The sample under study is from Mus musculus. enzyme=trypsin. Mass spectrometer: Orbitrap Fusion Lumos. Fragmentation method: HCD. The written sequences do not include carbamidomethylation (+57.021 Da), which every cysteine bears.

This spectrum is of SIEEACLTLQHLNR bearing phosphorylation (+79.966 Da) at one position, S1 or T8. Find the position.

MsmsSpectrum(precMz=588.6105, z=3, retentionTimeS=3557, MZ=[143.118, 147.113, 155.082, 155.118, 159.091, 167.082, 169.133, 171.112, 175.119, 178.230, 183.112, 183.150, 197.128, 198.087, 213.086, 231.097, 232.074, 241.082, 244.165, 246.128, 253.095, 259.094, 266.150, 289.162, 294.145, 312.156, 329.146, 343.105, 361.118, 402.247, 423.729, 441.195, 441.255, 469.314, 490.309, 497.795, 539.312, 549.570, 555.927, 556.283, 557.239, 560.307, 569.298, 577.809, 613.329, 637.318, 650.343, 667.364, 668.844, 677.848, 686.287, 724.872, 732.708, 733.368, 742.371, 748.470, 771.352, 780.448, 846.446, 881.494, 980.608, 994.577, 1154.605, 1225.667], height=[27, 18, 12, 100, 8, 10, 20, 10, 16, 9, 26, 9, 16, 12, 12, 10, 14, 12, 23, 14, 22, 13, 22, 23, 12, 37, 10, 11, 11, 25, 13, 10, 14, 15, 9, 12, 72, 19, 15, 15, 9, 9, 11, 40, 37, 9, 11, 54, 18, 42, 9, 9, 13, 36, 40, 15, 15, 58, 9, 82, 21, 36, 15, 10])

Ion(s) y9^2 at 577.809, y11^2 at 677.848 and y7 at 881.494: match for S1, no match for T8. The peptide is S(ph)IEEACLTLQHLNR, with the modification on S1.

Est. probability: 0.99
Peak labels: 175.119 y1 | 183.112 b2-H3PO4 | 231.097 int. EE-CO | 232.074 int. AC | 241.082 int. EE-H2O | 253.095 a2 | 259.094 int. EE | 289.162 y2 | 312.156 b3-H3PO4 | 343.105 int. EAC-H2O | 361.118 int. EAC | 402.247 y3 | 441.195 b4-H3PO4 | 441.255 y7^2 | 497.795 y8^2 | 539.312 y4 | 569.298 y9-NH3^2 | 577.809 y9^2 | 613.329 y10^2 | 650.343 y5-NH3 | 667.364 y5 | 668.844 y11-H2O^2 | 677.848 y11^2 | 733.368 y12-H2O^2 | 742.371 y12^2 | 780.448 y6 | 881.494 y7 | 994.577 y8 | 1154.605 y9